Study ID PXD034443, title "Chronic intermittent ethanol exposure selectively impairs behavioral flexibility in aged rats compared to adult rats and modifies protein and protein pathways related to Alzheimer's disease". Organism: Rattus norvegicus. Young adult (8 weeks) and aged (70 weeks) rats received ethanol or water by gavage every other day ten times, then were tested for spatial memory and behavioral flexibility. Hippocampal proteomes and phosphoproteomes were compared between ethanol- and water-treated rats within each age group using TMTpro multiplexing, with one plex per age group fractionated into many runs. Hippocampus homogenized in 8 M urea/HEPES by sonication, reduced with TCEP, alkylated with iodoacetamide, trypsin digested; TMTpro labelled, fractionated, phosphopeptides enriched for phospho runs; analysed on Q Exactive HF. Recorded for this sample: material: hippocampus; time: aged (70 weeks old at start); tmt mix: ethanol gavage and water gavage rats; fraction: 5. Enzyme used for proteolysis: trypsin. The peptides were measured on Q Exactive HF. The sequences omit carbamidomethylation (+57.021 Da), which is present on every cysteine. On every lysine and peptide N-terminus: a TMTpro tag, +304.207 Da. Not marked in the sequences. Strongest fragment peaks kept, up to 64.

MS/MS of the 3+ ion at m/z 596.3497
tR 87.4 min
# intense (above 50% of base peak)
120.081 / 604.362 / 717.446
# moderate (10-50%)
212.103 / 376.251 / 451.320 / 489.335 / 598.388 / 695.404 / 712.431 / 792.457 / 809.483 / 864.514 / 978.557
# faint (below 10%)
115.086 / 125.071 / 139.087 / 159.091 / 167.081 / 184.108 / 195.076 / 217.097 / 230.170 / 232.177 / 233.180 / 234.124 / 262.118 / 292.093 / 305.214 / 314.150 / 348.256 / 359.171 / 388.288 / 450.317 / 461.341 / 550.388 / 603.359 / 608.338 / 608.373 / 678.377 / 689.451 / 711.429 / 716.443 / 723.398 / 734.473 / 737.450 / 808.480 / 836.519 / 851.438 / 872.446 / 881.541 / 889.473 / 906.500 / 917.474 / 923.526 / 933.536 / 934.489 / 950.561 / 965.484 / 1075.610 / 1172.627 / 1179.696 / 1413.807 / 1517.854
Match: AIDLFNPNFK
Probability: 99%
Elemental formula: C72[13C]14H133N15[15N]4O21
Theoretical neutral mass: 1786.0275 Da
Cleavages seen: 9 of 9
Source protein: Small ribosomal subunit protein mS23 (Mrps23, D3ZIN7)
Protein's organism: Rattus norvegicus
Observed mass: 1786.027 Da
Fragment assignments: imm(F) at 120.08 | internal NP-CO at 184.11 | internal NP at 212.10 | internal FN-CO at 234.12 | internal FN at 262.12 | tag ion at 305.21 | a1 at 348.26 | internal FNP at 359.17 | b1 at 376.25 | y1 at 451.32 | a2 at 461.34 | b2 at 489.34 | y2 at 598.39 | b3 at 604.36 | a4 at 689.45 | y3-NH3 at 695.40 | y3 at 712.43 | b4 at 717.45 | y4-NH3 at 792.46 | y4 at 809.48 | a5 at 836.52 | b5 at 864.51 | y5-NH3 at 906.50 | y5 at 923.53 | a6 at 950.56 | b6 at 978.56 | b7 at 1075.61 | b8-NH3 at 1172.63